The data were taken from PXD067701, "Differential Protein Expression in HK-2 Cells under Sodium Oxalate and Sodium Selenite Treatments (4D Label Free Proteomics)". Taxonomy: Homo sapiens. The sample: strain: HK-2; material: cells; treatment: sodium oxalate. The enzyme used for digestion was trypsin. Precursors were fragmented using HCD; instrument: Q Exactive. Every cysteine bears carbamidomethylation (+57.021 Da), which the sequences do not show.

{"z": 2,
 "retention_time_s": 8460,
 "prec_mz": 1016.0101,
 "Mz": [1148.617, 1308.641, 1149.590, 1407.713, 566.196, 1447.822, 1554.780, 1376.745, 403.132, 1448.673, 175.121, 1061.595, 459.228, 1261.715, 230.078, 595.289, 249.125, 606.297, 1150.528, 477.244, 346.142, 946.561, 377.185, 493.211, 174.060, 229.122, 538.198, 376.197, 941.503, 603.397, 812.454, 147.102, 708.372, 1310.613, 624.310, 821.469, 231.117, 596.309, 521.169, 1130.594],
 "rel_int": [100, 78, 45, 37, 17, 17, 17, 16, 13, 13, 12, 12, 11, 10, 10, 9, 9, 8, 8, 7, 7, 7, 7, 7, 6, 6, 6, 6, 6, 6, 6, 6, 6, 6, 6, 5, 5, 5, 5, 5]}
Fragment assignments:
- 175.121: y1
- 377.185: y3
- 595.289: y5
- 708.372: y6
- 821.469: y7
- 1148.617: y10
- 1308.641: y11
- 1407.713: y12
- 1554.780: y13
- 229.122: b2
- 376.197: b3
- 477.244: b4
- 624.310: b5
- 1130.594: y10-H2O
- 459.228: b4-H2O
- 606.297: b5-H2O
- 231.117: internal FT-H2O
- 249.125: internal FT
Best hit: LDFTFVCPTEIIAFSDR
Conf.: almost certain, 99%
Chemical formula: C93H139N21O28S | Precursor mass error: +11.7 ppm | Backbone bonds with an ion: 11 of 16 | Neutral mass: 2030.006 Da | Order not shown by the fragments: L1-D2, P8-E10, A13-F14, S15-D16